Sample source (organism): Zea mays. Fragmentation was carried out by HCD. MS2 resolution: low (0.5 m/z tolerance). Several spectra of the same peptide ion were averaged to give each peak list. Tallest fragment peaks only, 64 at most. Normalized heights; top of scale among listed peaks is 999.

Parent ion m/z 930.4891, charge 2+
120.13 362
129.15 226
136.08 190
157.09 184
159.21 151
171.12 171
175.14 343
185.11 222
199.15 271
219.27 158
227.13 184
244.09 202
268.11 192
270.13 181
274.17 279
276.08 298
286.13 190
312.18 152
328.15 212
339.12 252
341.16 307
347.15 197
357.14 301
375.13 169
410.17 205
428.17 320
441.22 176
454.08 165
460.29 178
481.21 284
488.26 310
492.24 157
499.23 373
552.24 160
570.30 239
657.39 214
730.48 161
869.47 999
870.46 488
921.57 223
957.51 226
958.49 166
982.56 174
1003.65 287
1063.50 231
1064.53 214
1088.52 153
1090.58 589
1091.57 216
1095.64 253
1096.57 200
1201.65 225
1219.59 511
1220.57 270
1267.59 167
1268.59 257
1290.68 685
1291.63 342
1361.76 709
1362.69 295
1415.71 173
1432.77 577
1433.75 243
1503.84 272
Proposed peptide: SPTAAAAAESSVSTLLEVR (prob. 99%)
Modifications: none | Theoretical neutral mass: 1858.9636 Da | Matched intensity: 53% | Backbone bonds with an ion: 12 of 18 | Residues the ladder does not order: S1-P2, S11-S13, T14-E17
What each peak is:
y13: 1361.76
y12: 1290.68
y10: 1090.58
y14: 1432.77
y11: 1219.59
b6: 499.23
y1: 175.14
y12 isotope: 1291.63
b5: 428.17
b4: 357.14
y13 isotope: 1362.69
y9: 1003.65
b6-H2O: 481.21
y2: 274.17
y15: 1503.84
y11 isotope: 1220.57
b4-H2O: 339.12
y14 isotope: 1433.75
b7: 570.30
y11-H2O: 1201.65
prec-H2O(2+): 921.57
b2: 185.11
y10 isotope: 1091.57
b5-H2O: 410.17
b3-H2O: 268.11
b3: 286.13
a2 or y1-H2O: 157.09
y14-NH3: 1415.71
y6: 730.48
b7-H2O: 552.24